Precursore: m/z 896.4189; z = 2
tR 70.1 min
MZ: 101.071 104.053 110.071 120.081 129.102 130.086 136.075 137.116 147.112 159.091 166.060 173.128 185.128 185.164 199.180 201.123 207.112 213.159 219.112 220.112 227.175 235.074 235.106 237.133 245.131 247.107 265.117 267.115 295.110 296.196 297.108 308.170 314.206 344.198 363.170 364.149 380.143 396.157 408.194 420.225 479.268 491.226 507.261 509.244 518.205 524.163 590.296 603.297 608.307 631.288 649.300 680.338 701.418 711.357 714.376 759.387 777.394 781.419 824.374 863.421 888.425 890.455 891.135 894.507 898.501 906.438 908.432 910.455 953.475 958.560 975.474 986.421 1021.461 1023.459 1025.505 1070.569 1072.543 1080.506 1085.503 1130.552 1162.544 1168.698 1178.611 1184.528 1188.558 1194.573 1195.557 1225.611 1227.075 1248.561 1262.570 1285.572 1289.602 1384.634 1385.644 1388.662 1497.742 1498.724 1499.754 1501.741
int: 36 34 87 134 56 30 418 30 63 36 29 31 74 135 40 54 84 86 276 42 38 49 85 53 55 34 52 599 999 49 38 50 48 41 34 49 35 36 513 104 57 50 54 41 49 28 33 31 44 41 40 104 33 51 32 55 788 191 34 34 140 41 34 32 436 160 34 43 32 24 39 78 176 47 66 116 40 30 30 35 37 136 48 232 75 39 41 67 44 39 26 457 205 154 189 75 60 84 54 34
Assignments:
mz,ion
104.053,imm. M
129.102,y1-H2O+
130.086,y1-NH3+
136.075,imm. Y
147.112,y1+
173.128,internal VT-CO
185.164,internal LV-CO
201.123,internal VT
213.159,internal LV
245.131,internal ML
247.107,internal TY-H2O
265.117,internal TY
267.115,a2+
295.110,b2+
296.196,internal LVT-H2O
314.206,internal LVT
344.198,internal MLV
380.143,internal TYD
408.194,b3+
420.225,y3+
479.268,a4+
507.261,b4+
518.205,internal PPYC(cam)
590.296,b5-H2O+
608.307,b5+
631.288,internal PPYC(cam)I
680.338,y5+
777.394,y6+
888.425,y7-H2O+
906.438,y7+
1021.461,y8+
1184.528,y9+
1285.572,y10+
1384.634,y11+
1385.644,y11+ M+1
Peptide candidates:
1. YMLVTYDEPPYC(cam)IK	very high
Calculated monoisotopic mass: 1790.8259 Da; Protein: Integrator complex subunit 6-like (INTS6L, Q5JSJ4); Location: 50-63; Species: Homo sapiens; Precursor neutral mass: 1790.823 Da; Stretches of unproven order: Y1-M2, P10-Y11, C12-I13

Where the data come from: The sample comes from Homo sapiens. The sample: extract: whole proteome; method: triplex SILAC (light/medium/heavy), basic reversed-phase fractionation, Q Exactive; silac mix: light lenalidomide 1 uM, medium lenalidomide 10 uM, heavy DMSO; fraction: 10. The proteins underwent trypsin digestion. Peptide fragmentation: HCD.